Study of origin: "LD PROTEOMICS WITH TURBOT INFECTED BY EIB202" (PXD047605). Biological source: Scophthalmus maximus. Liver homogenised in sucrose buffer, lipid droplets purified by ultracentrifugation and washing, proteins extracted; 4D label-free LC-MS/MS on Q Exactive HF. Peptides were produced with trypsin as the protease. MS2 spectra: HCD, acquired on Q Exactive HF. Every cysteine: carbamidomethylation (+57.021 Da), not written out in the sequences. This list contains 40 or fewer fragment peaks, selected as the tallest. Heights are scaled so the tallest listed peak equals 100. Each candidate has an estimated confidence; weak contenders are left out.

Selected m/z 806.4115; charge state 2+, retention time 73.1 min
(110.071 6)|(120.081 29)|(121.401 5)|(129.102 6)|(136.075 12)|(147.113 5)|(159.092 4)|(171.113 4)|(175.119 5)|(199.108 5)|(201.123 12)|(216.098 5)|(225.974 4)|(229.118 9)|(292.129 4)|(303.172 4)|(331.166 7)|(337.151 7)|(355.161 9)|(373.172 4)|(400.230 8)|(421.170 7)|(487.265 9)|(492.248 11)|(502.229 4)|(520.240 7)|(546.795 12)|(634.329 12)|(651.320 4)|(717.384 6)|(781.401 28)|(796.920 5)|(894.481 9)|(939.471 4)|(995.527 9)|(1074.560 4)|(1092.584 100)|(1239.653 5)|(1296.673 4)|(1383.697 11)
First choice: EVSGFPTIFFSPAGR
Confidence: 99%
Modified residues: none | Formula: C76H110N18O21 | Monoisotopic mass: 1610.8093 Da | Mass error: -0.5 ppm | Bond coverage: 11 of 14 | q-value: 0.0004
Identified fragments:
(110.071 6) ?|(120.081 29) imm F|(121.401 5) ?|(129.102 6) ?|(136.075 12) ?|(147.113 5) ?|(159.092 4) ?|(171.113 4) int PT-CO|(175.119 5) y1|(199.108 5) int PT|(201.123 12) a2|(216.098 5) ?|(225.974 4) ?|(229.118 9) b2|(292.129 4) int SGF|(303.172 4) ?|(331.166 7) ?|(337.151 7) ?|(355.161 9) b4-H2O|(373.172 4) b4|(400.230 8) y4|(421.170 7) ?|(487.265 9) y5|(492.248 11) a5|(502.229 4) b5-H2O|(520.240 7) b5|(546.795 12) y10²⁺|(634.329 12) y6|(651.320 4) ?|(717.384 6) ?|(781.401 28) y7|(796.920 5) ?|(894.481 9) y8|(939.471 4) ?|(995.527 9) y9|(1074.560 4) ?|(1092.584 100) y10|(1239.653 5) y11|(1296.673 4) y12|(1383.697 11) y13